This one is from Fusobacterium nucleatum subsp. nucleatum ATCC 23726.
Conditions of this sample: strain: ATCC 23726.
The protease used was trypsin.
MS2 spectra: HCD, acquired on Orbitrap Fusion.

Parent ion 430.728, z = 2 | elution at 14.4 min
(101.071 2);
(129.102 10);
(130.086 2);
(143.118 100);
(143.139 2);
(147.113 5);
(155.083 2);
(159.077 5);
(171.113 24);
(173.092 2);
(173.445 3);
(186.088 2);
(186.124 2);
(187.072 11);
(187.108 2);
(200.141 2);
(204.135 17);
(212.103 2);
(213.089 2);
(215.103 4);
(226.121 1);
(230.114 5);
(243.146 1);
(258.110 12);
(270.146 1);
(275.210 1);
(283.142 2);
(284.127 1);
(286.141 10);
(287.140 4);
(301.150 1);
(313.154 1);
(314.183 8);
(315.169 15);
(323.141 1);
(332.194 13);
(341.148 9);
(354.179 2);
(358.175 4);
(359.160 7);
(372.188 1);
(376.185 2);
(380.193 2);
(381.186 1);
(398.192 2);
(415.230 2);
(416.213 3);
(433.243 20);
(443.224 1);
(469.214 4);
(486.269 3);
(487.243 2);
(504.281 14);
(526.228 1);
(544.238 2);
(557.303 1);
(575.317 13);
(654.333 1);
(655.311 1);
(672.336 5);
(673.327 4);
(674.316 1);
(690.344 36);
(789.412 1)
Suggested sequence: AVDAATQGK
Confidence: 99%
PTMs: none
Molecular formula: C35H61N11O14
Calculated mass: 859.4399 Da
Matched intensity: 87%
Backbone bonds with an ion: 8 of 8
Protein match: Outer membrane protein transport protein, Ompp1/FadL/TodX family (HMPREF0397_0080, D5RA45)
Peak assignments: 101.071: imm(Q), 129.102: y1-H2O+, 130.086: y1-NH3+, 143.118: a2+, 147.113: y1+, 155.083: internal-AT-H2O, 159.077: internal-DA-CO, 171.113: b2+, 173.092: internal-AT, 186.088: internal-QG, 186.124: y2-H2O+, 187.072: internal-DA, 187.108: y2-NH3+, 204.135: y2+, 212.103: internal-TQ-H2O, 215.103: internal-VD, 230.114: internal-TQ, 258.110: internal-DAA, 283.142: internal-ATQ-H2O, 286.141: b3+, 301.150: internal-ATQ, 314.183: y3-H2O+, 315.169: y3-NH3+, 332.194: y3+, 358.175: internal-ATQG, 359.160: internal-DAAT, 372.188: internal-AATQ, 415.230: y4-H2O+, 416.213: y4-NH3+, 433.243: y4+, 486.269: y5-H2O+, 504.281: y5+, 557.303: y6-H2O+, 575.317: y6+, 672.336: y7-H2O+, 690.344: y7+, 789.412: y8+